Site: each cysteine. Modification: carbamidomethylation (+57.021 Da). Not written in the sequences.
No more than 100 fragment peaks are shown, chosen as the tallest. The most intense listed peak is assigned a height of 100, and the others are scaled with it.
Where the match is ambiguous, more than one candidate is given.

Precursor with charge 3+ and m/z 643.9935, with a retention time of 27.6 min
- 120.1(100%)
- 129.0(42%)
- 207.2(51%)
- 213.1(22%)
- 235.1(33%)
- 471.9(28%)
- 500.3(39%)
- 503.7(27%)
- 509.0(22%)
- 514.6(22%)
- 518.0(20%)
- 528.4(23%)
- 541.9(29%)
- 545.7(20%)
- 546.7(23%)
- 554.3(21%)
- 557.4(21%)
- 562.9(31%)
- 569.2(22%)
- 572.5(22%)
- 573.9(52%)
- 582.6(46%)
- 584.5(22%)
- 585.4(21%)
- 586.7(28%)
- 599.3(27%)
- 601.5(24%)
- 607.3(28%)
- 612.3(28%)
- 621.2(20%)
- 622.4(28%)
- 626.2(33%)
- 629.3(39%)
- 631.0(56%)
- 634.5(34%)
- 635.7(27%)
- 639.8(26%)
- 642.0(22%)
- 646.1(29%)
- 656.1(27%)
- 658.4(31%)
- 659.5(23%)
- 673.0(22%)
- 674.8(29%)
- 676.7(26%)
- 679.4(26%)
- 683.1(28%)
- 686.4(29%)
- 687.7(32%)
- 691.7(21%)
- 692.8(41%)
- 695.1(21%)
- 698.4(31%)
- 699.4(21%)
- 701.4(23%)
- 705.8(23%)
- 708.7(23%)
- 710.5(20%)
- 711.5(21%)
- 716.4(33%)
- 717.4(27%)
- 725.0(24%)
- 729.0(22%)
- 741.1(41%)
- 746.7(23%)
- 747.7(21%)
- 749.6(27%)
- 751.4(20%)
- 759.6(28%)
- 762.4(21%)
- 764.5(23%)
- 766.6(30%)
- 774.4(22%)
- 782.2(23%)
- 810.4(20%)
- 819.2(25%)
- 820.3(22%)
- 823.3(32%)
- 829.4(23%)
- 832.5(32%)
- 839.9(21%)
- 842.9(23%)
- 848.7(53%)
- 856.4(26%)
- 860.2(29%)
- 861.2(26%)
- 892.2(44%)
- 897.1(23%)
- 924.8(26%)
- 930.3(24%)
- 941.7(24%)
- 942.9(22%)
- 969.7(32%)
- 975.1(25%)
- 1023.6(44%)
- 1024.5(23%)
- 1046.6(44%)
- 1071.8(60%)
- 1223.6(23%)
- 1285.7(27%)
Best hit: FSGGTSGISIGHISPEAANK (0.70) or FSGGTSGLSIGHISPEAANK (0.30)
Observed mass: 1928.959 Da
Ions assigned for the first candidate: 120.1 -> F immonium, 129.0 -> y1-H2O+, 207.2 -> a2+, 235.1 -> b2+, 612.3 -> y12++ or y6-NH3+, 629.3 -> y6+, 716.4 -> y7+, 741.1 -> y15++, 764.5 -> b16++, 829.4 -> y8+, 848.7 -> y18++, 892.2 -> y19++, 1023.6 -> y10+, 1024.5 -> y10+ iso1, 1223.6 -> y12+

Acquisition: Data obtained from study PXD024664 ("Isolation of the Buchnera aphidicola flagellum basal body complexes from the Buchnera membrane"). Material from Buchnera aphidicola str. APS (Acyrthosiphon pisum) was analysed. Experimental condition: strain: APS (symbiont of Acyrthosiphon pisum); material: Buchnera cells isolated from pea aphids; host: Acyrthosiphon pisum line LSR1, 4th instar. Digestion was done with trypsin. The measurements were made on Orbitrap Fusion. Expect fragment mass errors of up to 0.5 m/z.